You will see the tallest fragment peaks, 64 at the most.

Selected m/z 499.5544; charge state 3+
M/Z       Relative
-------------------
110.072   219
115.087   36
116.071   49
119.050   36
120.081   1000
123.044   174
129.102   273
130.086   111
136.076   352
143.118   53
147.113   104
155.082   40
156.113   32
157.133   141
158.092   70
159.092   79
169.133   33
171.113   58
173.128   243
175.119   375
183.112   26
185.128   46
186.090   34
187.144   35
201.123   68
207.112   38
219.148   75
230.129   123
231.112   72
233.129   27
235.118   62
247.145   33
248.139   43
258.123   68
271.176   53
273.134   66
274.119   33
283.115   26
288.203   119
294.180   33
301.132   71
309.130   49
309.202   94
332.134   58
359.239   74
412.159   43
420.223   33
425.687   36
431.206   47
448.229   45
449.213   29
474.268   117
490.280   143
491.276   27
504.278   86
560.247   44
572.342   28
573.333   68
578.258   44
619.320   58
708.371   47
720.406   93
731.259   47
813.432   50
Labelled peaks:
| m/z | ion |
|---|---|
| 175.119 | y1 |
| 288.203 | y2 |
| 359.239 | y3 |
| 490.280 | y4 |
| 619.320 | y5 |
| 301.132 | b2 |
| 731.259 | b6 |
| 158.092 | y1-NH3 |
| 271.176 | y2-NH3 |
| 283.115 | b2-H2O |
| 412.159 | b3-H2O |
| 273.134 | a2 |
| 157.133 | internal AI-CO |
| 185.128 | internal AI |
| 110.072 | imm. H |
| 120.081 | imm. F |
| 136.076 | imm. Y |
Candidates, best first:
#1 HYEADDFEMAIR [almost certain]
Molecular formula: C65H93N17O22S | Monoisotopic mass: 1495.6402 Da | Error: +0.8 ppm | Share of listed intensity explained: 48% | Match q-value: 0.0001 | Protein match: Prolyl 3-hydroxylase 2 (P3H2, Q8IVL5) | Location: 220-231 | Protein's organism: Homo sapiens | Observed mass: 1495.641 Da

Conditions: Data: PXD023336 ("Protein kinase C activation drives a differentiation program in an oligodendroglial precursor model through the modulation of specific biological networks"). The sample derives from Homo sapiens. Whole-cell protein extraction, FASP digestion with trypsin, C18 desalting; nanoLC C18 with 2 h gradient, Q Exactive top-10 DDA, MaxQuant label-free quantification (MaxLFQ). Sample details: strain: MO3.13 oligodendroglial cell line; material: cells; treatment: untreated control; medium: DMEM high glucose with 10% FBS. The protein sample was treated with trypsin for digestion. MS2 spectra: HCD, acquired on Q Exactive.